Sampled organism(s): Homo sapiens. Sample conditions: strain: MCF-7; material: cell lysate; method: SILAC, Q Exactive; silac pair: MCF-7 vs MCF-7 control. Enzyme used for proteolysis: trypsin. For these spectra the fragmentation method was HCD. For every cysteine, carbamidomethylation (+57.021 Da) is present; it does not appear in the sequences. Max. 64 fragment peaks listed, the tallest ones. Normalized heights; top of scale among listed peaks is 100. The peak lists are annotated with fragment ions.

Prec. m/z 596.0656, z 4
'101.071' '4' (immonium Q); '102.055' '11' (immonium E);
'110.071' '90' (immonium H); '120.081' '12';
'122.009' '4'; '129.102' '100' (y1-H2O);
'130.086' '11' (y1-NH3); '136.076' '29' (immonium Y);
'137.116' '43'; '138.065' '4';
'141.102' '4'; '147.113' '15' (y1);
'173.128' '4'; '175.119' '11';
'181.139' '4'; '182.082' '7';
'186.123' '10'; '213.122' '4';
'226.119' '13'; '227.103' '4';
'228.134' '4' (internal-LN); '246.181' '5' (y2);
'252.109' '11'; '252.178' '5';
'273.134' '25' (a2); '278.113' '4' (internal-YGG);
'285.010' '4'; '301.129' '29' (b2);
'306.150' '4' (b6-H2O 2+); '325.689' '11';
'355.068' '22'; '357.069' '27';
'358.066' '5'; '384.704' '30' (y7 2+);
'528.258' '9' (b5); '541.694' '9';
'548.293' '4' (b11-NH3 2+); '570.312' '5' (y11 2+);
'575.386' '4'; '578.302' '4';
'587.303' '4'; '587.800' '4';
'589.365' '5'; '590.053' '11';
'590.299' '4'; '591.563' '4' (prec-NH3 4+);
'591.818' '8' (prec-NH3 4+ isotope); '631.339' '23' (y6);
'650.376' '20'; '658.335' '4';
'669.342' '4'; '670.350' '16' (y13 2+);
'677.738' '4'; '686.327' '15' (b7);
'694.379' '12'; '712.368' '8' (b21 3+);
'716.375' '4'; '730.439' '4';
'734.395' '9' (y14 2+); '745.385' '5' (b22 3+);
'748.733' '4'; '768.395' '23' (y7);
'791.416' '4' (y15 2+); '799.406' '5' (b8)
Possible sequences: {"HYGGLTGLNKAETAAKHGEAQVK at M+1": 0.90}
Mods: none
Formula: C103H166N32O33
Theoretical neutral mass: 2379.2295 Da
Explained intensity: 62%
Order not fixed by the main ion series: H1-Y2, G3-L5, T6-G7, A11-E12, T13-K16, G18-Q21